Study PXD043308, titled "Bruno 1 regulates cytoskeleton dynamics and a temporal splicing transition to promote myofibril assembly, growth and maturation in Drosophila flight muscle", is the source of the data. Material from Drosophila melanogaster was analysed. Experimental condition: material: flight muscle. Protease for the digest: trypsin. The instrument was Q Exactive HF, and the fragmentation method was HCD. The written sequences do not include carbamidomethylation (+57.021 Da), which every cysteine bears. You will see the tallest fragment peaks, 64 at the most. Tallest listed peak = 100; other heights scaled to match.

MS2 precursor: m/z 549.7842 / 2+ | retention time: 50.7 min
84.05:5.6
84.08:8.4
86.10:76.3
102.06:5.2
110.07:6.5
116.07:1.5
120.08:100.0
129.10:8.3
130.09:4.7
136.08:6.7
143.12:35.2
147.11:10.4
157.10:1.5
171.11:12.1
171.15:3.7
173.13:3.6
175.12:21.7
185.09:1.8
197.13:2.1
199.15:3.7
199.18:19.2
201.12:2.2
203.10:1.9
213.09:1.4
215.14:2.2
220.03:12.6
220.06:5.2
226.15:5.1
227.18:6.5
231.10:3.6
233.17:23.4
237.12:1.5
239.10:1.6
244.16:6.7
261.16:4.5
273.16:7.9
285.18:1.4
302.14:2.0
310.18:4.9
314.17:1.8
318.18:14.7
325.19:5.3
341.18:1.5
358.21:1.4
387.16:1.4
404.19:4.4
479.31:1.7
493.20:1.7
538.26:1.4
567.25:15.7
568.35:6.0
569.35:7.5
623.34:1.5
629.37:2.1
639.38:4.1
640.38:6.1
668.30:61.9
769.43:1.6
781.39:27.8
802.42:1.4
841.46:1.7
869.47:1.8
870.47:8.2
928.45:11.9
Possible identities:
* GLFITYNDR - firm
Modified residues: none
Calculated monoisotopic mass: 1097.5506 Da
Share of listed intensity explained: 67%
Cleavages seen: 6 of 8
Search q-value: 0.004
Order not shown by the fragments: G1-L2, N7-D8
Ion assignments: 175.12 y1 | 404.19 y3 | 567.25 y4 | 668.30 y5 | 781.39 y6 | 928.45 y7 | 171.11 b2 | 318.18 b3 | 387.16 y3-NH3 | 143.12 a2 | 197.13 internal IT-H2O | 215.14 internal IT | 233.17 internal LF-CO | 261.16 internal LF | 86.10 L/I immonium | 120.08 F immonium | 136.08 Y immonium